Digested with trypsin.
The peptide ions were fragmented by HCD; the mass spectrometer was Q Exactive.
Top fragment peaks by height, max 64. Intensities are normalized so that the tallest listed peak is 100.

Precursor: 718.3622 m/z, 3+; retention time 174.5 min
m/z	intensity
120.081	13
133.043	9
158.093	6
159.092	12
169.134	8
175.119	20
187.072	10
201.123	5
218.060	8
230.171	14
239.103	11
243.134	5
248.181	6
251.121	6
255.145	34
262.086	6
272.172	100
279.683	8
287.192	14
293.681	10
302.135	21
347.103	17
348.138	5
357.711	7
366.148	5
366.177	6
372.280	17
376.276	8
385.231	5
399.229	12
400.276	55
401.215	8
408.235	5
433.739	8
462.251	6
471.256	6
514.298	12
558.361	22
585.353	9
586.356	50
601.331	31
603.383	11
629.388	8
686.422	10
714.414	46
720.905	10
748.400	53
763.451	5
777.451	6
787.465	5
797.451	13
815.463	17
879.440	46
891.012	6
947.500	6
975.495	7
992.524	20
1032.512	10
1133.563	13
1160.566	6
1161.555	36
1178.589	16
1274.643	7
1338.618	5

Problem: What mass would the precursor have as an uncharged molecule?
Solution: The m/z less the proton mass (1.00728), all multiplied by 3, is 2152.065 Da.

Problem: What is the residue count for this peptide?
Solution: Its length is 16 residues.

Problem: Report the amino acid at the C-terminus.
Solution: It is arginine (R).

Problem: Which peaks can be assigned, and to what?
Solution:
- y_1+, 175.119
- y_2+, 272.172
- y_3+, 401.215
- y_4+, 514.298
- y_5+, 601.331
- y_6+, 748.400
- y_7+, 879.440
- y_8+, 992.524
- y_10+, 1178.589
- y_11+, 1338.618
- b_1+, 287.192
- b_2+, 400.276
- b_3+, 586.356
- b_4+, 714.414
- b_5+, 815.463
- b_6+, 975.495
- b_7+, 1032.512
- b_8+, 1161.555
- b_9+, 1274.643
- y_1-NH3+, 158.093
- y_2-NH3+, 255.145
- b_5-H2O+, 797.451
- a_2+, 372.280
- a_3+, 558.361
- a_4+, 686.422
- a_5+, 787.465
- a_6+, 947.500
- a_8+, 1133.563
- internal GE, 187.072
- internal SL, 201.123
- internal C(cam)G, 218.060
- internal EL, 243.134
- internal TC(cam), 262.086
- internal C(cam)GE, 347.103
- internal MFS-H2O, 348.138
- internal MFS, 366.148
- immonium F, 120.081
- immonium C(cam), 133.043
- immonium W, 159.092
- whole tag, 230.171

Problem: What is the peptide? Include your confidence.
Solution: (tmt)-GLWQTC(cam)GELMFSLEPR (confidence 99%)

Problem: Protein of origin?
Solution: Dipeptidyl peptidase 3 (DPP3, Q9NY33), residues 142 to 157.

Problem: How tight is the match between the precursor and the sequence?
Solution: We calculate m/z 718.3622, so the error is 0.0 ppm.

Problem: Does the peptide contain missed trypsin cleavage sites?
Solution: No.